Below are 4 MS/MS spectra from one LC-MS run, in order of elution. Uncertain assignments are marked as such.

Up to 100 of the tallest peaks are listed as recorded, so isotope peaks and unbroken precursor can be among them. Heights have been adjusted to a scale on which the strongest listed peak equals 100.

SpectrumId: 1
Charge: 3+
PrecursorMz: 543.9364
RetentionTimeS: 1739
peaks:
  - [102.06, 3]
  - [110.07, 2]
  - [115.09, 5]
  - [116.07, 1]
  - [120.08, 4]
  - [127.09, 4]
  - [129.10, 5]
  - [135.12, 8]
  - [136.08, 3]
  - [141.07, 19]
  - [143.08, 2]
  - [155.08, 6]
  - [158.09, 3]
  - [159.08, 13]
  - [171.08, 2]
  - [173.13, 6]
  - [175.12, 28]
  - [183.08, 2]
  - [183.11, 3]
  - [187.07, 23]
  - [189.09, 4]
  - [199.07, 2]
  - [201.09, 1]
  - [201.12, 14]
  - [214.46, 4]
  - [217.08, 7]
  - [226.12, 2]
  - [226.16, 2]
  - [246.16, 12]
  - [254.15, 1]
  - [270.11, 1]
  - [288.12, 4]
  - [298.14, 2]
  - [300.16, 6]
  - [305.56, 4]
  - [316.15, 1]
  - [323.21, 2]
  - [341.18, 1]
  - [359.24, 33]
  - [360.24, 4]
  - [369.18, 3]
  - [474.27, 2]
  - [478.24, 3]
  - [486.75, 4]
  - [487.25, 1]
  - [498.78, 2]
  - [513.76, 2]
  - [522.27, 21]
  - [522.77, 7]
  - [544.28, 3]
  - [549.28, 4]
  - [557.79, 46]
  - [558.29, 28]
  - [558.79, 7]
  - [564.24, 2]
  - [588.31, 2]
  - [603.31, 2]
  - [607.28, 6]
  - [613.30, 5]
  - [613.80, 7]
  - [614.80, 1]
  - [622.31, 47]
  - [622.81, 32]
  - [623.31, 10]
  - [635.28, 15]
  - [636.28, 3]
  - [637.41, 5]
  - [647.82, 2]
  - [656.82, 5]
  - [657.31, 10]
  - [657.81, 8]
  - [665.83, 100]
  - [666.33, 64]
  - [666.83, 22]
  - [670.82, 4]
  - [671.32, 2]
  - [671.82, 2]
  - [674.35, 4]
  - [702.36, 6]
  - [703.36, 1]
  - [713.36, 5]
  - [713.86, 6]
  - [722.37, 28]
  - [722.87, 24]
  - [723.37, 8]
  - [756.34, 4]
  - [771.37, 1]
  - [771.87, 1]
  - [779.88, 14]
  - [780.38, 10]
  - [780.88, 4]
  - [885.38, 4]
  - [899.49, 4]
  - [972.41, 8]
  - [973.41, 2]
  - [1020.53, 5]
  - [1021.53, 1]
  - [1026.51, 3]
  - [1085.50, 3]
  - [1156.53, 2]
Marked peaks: 175.12 (y1), 359.24 (y3), 474.27 (y4), 588.31 (y5), 702.36 (y6), 486.75 (y8^2), 522.27 (y9^2), 557.79 (y10^2), 622.31 (y11^2), 665.83 (y12^2), 722.37 (y13^2), 779.88 (y14^2), 187.07 (b2), 300.16 (b3), 1156.53 (b11), 158.09 (y1-NH3), 478.24 (y8-NH3^2), 1026.51 (y9-NH3), 513.76 (y9-NH3^2), 549.28 (y10-NH3^2), 613.30 (y11-H2O^2), 613.80 (y11-NH3^2), 656.82 (y12-H2O^2), 657.31 (y12-NH3^2), 713.36 (y13-H2O^2), 713.86 (y13-NH3^2), 771.37 (y14-NH3^2), 369.18 (b4-H2O), 159.08 (a2), 115.09 (int AA-CO), 143.08 (int AA), 173.13 (int LS-CO), 183.08 (int EA-H2O), 183.11 (int LS-H2O), 189.09 (int SE-CO), 199.07 (int SE-H2O), 201.09 (int EA), 201.12 (int LS), 217.08 (int SE), 270.11 (int SEA-H2O), 288.12 (int SEA), 298.14 (int DLS-H2O), 316.15 (int DLS), 102.06 (immonium E), 360.24 (y3 isotope), 487.25 (y8^2 isotope), 522.77 (y9^2 isotope), 558.29 (y10^2 isotope), 558.79 (y10^2 2nd isotope), 622.81 (y11^2 isotope), 623.31 (y11^2 2nd isotope), 657.81 (y12-NH3^2 isotope), 666.33 (y12^2 isotope), 666.83 (y12^2 2nd isotope), 703.36 (y6 isotope), 722.87 (y13^2 isotope), 723.37 (y13^2 2nd isotope), 771.87 (y14-NH3^2 isotope), 780.38 (y14^2 isotope), 780.88 (y14^2 2nd isotope)
Proposed sequence: ADLSEAANRNNDALR - firm, 99%
Formula: C64H108N24O26 | Measured neutral mass: 1628.787 Da | Stretches of unproven order: N8-R9, A13-L14

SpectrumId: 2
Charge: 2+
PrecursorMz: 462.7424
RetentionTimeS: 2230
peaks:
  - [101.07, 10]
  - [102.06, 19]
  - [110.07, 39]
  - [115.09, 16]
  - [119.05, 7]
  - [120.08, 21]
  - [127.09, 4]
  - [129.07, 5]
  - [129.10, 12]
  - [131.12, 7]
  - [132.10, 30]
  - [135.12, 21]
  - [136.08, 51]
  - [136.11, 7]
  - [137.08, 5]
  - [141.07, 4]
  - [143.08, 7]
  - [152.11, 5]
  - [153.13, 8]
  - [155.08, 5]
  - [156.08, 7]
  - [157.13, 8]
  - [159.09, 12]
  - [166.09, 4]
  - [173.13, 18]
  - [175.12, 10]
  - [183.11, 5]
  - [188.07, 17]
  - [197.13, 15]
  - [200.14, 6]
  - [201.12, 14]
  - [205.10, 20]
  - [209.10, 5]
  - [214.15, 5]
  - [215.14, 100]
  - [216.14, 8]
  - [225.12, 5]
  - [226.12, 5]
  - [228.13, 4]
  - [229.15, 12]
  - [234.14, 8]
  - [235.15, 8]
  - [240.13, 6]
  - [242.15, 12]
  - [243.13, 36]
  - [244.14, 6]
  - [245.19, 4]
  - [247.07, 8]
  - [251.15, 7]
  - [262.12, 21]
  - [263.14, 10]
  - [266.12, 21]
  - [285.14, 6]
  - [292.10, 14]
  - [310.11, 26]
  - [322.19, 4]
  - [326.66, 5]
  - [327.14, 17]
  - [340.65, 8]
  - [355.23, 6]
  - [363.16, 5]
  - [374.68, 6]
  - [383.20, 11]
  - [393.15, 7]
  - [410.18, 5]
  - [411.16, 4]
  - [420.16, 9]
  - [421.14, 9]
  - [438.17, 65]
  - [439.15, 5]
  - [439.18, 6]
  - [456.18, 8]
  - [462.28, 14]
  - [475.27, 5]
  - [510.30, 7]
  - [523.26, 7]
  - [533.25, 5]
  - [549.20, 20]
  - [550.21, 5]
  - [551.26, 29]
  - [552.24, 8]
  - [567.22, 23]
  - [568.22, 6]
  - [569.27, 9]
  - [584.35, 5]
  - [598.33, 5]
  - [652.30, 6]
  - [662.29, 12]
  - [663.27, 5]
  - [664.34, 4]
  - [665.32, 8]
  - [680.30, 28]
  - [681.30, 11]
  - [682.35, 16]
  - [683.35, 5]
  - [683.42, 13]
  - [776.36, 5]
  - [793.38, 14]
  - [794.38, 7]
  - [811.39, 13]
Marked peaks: 132.10 (y1), 245.19 (y2), 510.30 (y4), 682.35 (y6), 811.39 (y7), 243.13 (b2), 552.24 (b5), 680.30 (b6), 340.65 (b6^2), 793.38 (b7), 355.23 (y3-H2O), 664.34 (y6-H2O), 665.32 (y6-NH3), 225.12 (b2-H2O), 662.29 (b6-H2O), 663.27 (b6-NH3), 776.36 (b7-NH3), 215.14 (a2), 652.30 (a6), 310.11 (int GDH), 438.17 (int GDHQ), 439.15 (int EGDH), 101.07 (immonium Q), 102.06 (immonium E), 110.07 (immonium H), 216.14 (a2 isotope), 244.14 (b2 isotope), 439.18 (int GDHQ isotope), 681.30 (b6 isotope), 683.35 (y6 isotope)
Proposed sequence: LEGDHQLI - tentative, 50%; else LEGDHQLL - tentative, 50%
Measured neutral mass: 923.470 Da

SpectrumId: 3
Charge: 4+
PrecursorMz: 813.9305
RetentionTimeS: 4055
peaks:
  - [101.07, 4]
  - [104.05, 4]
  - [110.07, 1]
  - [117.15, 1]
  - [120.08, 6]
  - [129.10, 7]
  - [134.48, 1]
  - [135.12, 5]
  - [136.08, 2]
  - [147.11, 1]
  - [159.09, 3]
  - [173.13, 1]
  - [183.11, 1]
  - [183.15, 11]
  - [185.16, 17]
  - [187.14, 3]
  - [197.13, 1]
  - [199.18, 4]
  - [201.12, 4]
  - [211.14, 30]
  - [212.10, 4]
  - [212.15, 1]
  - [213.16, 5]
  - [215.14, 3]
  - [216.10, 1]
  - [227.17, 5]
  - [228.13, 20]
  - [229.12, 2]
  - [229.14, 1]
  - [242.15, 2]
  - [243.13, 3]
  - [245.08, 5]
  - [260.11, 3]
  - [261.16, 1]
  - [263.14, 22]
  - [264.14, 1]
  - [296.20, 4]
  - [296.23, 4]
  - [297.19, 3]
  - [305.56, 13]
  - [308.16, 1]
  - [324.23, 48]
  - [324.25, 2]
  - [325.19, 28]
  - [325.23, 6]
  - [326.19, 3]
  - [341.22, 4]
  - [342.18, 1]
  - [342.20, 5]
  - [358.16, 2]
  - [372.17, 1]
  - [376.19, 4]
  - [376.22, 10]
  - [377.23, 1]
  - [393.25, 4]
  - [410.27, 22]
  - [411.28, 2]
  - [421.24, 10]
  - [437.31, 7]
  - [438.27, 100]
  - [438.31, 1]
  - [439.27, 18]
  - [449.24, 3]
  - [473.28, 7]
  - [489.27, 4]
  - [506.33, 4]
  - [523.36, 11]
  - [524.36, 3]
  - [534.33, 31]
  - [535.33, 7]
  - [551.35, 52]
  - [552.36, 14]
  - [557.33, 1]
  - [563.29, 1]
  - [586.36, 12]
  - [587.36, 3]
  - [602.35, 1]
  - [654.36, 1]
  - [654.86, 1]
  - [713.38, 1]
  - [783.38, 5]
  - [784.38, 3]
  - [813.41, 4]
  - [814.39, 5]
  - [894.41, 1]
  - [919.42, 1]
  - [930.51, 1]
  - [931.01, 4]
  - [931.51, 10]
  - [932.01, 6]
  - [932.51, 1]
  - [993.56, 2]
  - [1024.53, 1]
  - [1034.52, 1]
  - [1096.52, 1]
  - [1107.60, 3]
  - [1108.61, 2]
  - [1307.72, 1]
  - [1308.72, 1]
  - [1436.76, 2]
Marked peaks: 147.11 (y1), 551.35 (y4), 993.56 (y8), 1107.60 (y9), 1307.72 (y11), 654.36 (y11^2), 1436.76 (y12), 213.16 (b2), 129.10 (y1-H2O), 534.33 (y4-NH3), 713.38 (b13-H2O^2), 185.16 (a2), 101.07 (immonium Q), 104.05 (immonium M), 136.08 (immonium Y), 535.33 (y4-NH3 isotope), 552.36 (y4 isotope), 654.86 (y11^2 isotope), 1108.61 (y9 isotope), 1308.72 (y11 isotope)
Proposed sequence: VLDELTLSKSDLEMQIESLNEELAYLKK isolated at M+1 - good, 90%
Formula: C143H239N33O50S | Measured neutral mass: 3251.693 Da (M+1 peak) | Stretches of unproven order: V1-L2, D3-I16, S18-L19, E21-A24, Y25-K27

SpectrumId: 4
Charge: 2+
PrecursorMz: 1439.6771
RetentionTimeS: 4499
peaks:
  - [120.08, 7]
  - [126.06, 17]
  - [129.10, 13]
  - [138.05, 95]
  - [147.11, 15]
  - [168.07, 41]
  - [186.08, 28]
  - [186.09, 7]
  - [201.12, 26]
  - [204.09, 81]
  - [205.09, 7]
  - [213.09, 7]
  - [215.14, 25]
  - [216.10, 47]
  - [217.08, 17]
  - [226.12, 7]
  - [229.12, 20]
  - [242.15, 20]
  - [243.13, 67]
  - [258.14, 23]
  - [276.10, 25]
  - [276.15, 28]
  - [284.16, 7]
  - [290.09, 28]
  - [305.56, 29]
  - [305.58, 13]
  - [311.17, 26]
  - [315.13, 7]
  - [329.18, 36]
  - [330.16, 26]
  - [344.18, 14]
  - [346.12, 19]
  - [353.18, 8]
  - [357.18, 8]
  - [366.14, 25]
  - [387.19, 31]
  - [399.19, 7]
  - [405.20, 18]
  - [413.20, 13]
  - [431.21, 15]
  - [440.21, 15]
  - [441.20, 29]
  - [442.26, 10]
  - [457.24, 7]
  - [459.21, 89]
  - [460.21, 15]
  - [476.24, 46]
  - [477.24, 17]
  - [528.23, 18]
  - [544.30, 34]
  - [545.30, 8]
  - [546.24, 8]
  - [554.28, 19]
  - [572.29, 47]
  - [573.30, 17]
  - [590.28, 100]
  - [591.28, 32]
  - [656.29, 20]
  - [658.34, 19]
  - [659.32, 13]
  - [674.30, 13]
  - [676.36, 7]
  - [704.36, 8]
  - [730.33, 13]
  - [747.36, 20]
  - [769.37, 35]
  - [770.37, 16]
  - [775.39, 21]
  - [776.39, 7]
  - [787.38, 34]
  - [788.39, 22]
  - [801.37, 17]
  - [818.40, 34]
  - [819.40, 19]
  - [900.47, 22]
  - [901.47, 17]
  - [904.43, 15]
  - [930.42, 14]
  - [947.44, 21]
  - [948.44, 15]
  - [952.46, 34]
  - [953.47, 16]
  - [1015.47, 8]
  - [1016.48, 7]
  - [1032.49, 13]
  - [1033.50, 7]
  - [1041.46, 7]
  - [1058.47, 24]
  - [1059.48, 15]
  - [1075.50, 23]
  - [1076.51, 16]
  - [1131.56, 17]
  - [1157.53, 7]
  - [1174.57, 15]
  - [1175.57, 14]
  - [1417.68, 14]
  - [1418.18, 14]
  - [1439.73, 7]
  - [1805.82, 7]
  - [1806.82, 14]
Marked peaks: 147.11 (y1), 276.15 (y2), 405.20 (y3), 476.24 (y4), 747.36 (y6), 818.40 (y7), 947.44 (y8), 1075.50 (y9), 1174.57 (y10), 243.13 (b2), 344.18 (b3), 459.21 (b4), 572.29 (b5), 659.32 (b6), 787.38 (b7), 900.47 (b8), 129.10 (y1-H2O), 258.14 (y2-H2O), 387.19 (y3-H2O), 730.33 (y6-NH3), 801.37 (y7-NH3), 930.42 (y8-NH3), 1058.47 (y9-NH3), 1157.53 (y10-NH3), 441.20 (b4-H2O), 554.28 (b5-H2O), 769.37 (b7-H2O), 215.14 (a2), 431.21 (a4), 544.30 (a5), 311.17 (int ISQ-H2O), 315.13 (int QGE), 329.18 (int ISQ), 330.16 (int TDI), 346.12 (int ETD), 357.18 (int VQE), 442.26 (int ISQI), 457.24 (int SQIQ), 460.21 (b4 isotope), 477.24 (y4 isotope), 545.30 (a5 isotope), 573.30 (b5 isotope), 770.37 (b7-H2O isotope), 788.39 (b7 isotope), 819.40 (y7 isotope), 901.47 (b8 isotope), 948.44 (y8 isotope), 1059.48 (y9-NH3 isotope), 1076.51 (y9 isotope), 1175.57 (y10 isotope)
Proposed sequence: LETDISQIQGEMEDIVQEARN[+0.9840]AEEK isolated at M+2 - good, 90%
Formula: C118H194N32O49S | Measured neutral mass: 2877.340 Da (M+2 peak) | Stretches of unproven order: L1-E2, Q9-I15, R20-N21

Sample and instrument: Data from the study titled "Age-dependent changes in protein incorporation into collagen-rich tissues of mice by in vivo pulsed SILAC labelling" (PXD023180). Species of origin: Mus musculus. Sample conditions: treatment: pulsed SILAC heavy lysine diet. Digestion of the proteins employed trypsin. Fragmentation by HCD.